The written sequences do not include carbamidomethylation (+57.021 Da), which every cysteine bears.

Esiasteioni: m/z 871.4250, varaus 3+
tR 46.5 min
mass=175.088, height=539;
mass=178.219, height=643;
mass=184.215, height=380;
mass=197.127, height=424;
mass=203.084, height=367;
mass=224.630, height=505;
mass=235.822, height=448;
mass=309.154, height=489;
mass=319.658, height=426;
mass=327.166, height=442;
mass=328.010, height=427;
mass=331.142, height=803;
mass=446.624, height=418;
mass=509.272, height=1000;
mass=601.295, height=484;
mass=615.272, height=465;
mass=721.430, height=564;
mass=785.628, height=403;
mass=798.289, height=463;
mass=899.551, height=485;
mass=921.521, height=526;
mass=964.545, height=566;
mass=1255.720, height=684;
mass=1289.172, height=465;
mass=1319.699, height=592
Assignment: MAQFDM(ox)NPQTIADGILELVSM(ox)KK [60%]
Precursor neutral mass: 2611.253 Da
What each peak is:
mass=175.088, height=539 [a2];
mass=178.219, height=643 [none];
mass=184.215, height=380 [none];
mass=197.127, height=424 [none];
mass=203.084, height=367 [b2];
mass=224.630, height=505 [none];
mass=235.822, height=448 [none];
mass=309.154, height=489 [internal-PQT-H2O];
mass=319.658, height=426 [none];
mass=327.166, height=442 [internal-PQT];
mass=328.010, height=427 [none];
mass=331.142, height=803 [b3];
mass=446.624, height=418 [none];
mass=509.272, height=1000 [y4];
mass=601.295, height=484 [none];
mass=615.272, height=465 [none];
mass=721.430, height=564 [y6];
mass=785.628, height=403 [none];
mass=798.289, height=463 [none];
mass=899.551, height=485 [y8-CH4SO];
mass=921.521, height=526 [none];
mass=964.545, height=566 [none];
mass=1255.720, height=684 [y12-CH4SO];
mass=1289.172, height=465 [none];
mass=1319.699, height=592 [y12]

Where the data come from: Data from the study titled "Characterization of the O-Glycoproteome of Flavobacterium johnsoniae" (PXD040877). Sampled organism(s): Flavobacterium johnsoniae UW101. Proteolytic enzyme: trypsin. Spectra were acquired on Orbitrap Fusion Lumos.